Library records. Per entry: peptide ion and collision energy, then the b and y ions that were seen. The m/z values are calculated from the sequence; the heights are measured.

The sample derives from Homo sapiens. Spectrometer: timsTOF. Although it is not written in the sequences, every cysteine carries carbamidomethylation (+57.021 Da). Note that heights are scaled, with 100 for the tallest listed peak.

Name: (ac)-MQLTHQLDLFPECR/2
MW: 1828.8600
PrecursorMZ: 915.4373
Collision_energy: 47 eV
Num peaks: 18
302.117 52 b2
335.150 48 y2
415.201 59 b3
464.192 87 y3
516.249 31 b4
561.245 89 y4
653.308 74 b5
708.313 100 y5
781.366 70 b6
821.397 50 y6
894.450 33 b7
936.424 66 y7
1009.477 56 b8
1049.508 41 y8
1122.561 43 b9
1177.567 33 y9
1269.630 53 b10
1314.626 29 y10

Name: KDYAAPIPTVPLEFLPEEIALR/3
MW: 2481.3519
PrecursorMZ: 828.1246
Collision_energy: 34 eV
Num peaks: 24
380.205 54 b7^2+
414.235 43 y7^2+
470.777 100 y8^2+
528.790 25 b10^2+
549.267 25 b5
577.316 67 b11^2+
601.367 29 y5
608.832 32 y10^2+
698.380 43 b13^2+
713.901 84 y12^2+
730.409 9 y6
759.404 43 b7
763.435 26 y13^2+
771.914 49 b14^2+
827.462 91 y7
828.456 40 b15^2+
862.485 60 y15^2+
940.546 23 y8
941.503 38 b17^2+
957.504 5 b9
1056.572 58 b10
1087.615 21 y9
1216.657 39 y10
1395.752 23 b13

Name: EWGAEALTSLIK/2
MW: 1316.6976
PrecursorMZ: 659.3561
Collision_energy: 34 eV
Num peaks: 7
561.361 100 y5
573.230 86 b5
674.445 92 y6
745.482 70 y7
874.524 31 y8
945.562 62 y9
1002.583 75 y10

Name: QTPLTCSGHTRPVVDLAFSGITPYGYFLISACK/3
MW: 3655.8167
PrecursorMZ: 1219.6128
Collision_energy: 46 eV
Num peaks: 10
465.213 76 y4
578.297 48 y5
795.405 15 y14^2+
917.467 47 b17^2+
991.002 29 b18^2+
1111.564 67 y20^2+
1170.094 41 b22^2+
1221.597 100 y10
1300.152 54 b24^2+
1318.650 24 y11

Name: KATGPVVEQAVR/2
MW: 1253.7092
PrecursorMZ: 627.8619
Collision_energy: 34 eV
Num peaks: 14
274.187 44 y2
345.224 64 y3
358.208 75 b4
455.261 24 b5
473.283 39 y4
602.326 25 y5
653.398 32 b7
701.394 25 y6
800.462 23 y7
897.515 92 y8
954.537 52 y9
1055.584 100 y10
1080.605 30 b11
1126.621 62 y11

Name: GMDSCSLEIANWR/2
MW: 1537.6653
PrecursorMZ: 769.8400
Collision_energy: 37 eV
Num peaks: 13
391.128 52 b4
475.241 100 y3
546.278 38 y4
551.159 65 b5
638.191 16 b6
659.362 78 y5
751.275 36 b7
788.405 71 y6
880.318 36 b8
901.489 36 y7
988.521 31 y8
1148.552 46 y9
1350.611 22 y11

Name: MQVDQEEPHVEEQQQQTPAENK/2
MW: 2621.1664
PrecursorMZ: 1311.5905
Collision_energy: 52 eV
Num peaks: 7
261.156 93 y2
558.288 32 y5
659.336 54 y6
787.394 100 y7
860.345 59 b7
1193.526 66 b10
1429.655 55 y12

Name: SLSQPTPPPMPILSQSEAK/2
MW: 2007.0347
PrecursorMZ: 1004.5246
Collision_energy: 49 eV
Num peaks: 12
288.155 70 b3
416.214 100 b4
434.225 77 y4
614.314 76 b6
649.315 82 y6
711.367 86 b7
808.420 85 b8
972.536 92 y9
1036.513 44 b10
1103.577 36 y10
1297.682 92 y12
1394.735 45 y13

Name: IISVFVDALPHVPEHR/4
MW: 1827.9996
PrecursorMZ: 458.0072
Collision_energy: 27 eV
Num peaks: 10
312.178 41 y2
314.207 81 b3
436.230 15 y7^2+
528.291 82 y9^2+
538.273 56 y4
585.804 71 y10^2+
635.339 6 y11^2+
637.342 56 y5
774.401 27 y6
871.453 100 y7

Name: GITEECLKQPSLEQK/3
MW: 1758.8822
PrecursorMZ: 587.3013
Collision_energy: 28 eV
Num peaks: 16
272.160 31 b3
351.195 32 y6^2+
517.298 5 y4
604.330 19 y5
615.829 37 y10^2+
680.350 39 y11^2+
690.276 25 b6
701.383 48 y6
744.872 23 y12^2+
795.396 100 y13^2+
803.360 19 b7
829.441 29 y7
957.536 5 y8
1059.514 17 b9
1070.620 19 y9
1230.651 23 y10

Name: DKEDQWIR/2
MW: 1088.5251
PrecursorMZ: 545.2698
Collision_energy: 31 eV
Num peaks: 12
244.129 21 b2
288.203 15 y2
373.172 21 b3
474.282 24 y3
488.199 11 b4
602.341 63 y4
616.257 21 b5
717.368 51 y5
802.337 18 b6
846.410 100 y6
915.421 12 b7
974.505 7 y7